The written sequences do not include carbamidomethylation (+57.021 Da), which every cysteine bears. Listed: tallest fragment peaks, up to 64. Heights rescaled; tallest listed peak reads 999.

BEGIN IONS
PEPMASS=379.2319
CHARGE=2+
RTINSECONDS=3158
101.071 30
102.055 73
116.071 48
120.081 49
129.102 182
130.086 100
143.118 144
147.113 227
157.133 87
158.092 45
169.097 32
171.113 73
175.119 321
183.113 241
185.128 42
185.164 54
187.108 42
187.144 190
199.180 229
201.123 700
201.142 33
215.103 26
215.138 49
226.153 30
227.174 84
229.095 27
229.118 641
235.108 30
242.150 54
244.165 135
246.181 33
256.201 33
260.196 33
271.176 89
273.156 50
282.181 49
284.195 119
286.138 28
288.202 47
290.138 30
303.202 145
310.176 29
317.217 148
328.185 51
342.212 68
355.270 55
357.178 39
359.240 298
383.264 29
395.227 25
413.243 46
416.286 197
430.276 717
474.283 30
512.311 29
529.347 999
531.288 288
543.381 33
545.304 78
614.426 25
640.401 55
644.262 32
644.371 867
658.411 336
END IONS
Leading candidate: LDVAALR (0.50) or IDVAALR (0.50)
What each peak is for the leading candidate: y1 175.119, y2 288.202, y3 359.240, y4 430.276, y5 529.347, y6 644.371, b2 229.118, b3 328.185, y1-17 158.092, y2-17 271.176, y3-17 342.212, b3-18 310.176, a2 201.123, int(VA-28) 143.118, int(AL-28) 157.133, int(VA) 171.113, int(AL) 185.128, int(DV-28) 187.108, int(DV) 215.103, int(VAA) 242.150, int(DVA) 286.138, int(DVAA) 357.178

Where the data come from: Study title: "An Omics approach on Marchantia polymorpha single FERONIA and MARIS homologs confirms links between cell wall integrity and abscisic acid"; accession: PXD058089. In terms of species, the sample is from Marchantia polymorpha. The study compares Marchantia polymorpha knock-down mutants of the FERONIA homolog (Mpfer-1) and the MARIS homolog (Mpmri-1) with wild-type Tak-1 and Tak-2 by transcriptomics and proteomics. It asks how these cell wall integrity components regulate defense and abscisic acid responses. Sample conditions: run type: fraction series; material: thallus with rhizoids; pooled conditions: Tak-1, Tak-2, Mpfer-1, Mpmri-1; extract: strong cation exchange fractionation; fraction: SCX fraction 6. Enzyme: trypsin. The spectra come from Q Exactive Plus, and fragmentation was by HCD.